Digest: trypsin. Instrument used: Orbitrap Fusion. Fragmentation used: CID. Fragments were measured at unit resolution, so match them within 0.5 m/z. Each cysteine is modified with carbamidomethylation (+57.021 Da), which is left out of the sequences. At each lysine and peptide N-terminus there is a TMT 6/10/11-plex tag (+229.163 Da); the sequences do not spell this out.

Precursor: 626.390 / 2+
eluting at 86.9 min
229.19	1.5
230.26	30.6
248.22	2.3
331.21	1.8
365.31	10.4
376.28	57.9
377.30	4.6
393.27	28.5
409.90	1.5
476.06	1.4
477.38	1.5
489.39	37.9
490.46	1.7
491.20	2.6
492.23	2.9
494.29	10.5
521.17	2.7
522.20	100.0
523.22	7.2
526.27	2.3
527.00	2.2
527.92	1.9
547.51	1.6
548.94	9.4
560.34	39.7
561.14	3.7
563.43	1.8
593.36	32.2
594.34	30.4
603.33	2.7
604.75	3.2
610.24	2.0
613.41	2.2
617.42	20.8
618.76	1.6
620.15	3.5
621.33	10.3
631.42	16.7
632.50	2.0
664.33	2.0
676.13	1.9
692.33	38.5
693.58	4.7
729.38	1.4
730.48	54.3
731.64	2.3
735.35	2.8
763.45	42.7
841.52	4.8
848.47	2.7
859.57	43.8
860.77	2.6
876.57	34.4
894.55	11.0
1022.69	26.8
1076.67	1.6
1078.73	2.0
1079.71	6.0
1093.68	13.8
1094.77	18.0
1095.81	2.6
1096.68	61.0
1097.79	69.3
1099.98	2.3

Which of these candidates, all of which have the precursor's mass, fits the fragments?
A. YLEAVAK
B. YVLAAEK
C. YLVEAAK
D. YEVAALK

(D)
Matched b and y ions by option: 5 for A, 6 for B, 4 for C and 13 for D.

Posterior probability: 99%
Ions assigned:
- a1, 365.31
- y1, 376.28
- y1 iso1, 377.30
- b1, 393.27
- y2, 489.39
- y2 iso1, 490.46
- a2, 494.29
- b2, 522.20
- b2 iso1, 523.22
- y3, 560.34
- a3, 593.36
- b3-H2O, 603.33
- y4-H2O, 613.41
- parent-H2O²⁺, 617.42
- b3, 621.33
- y4, 631.42
- y4 iso1, 632.50
- b4, 692.33
- y5, 730.48
- y5 iso1, 731.64
- a5, 735.35
- b5, 763.45
- y6-H2O, 841.52
- a6, 848.47
- y6, 859.57
- y6 iso1, 860.77
- b6, 876.57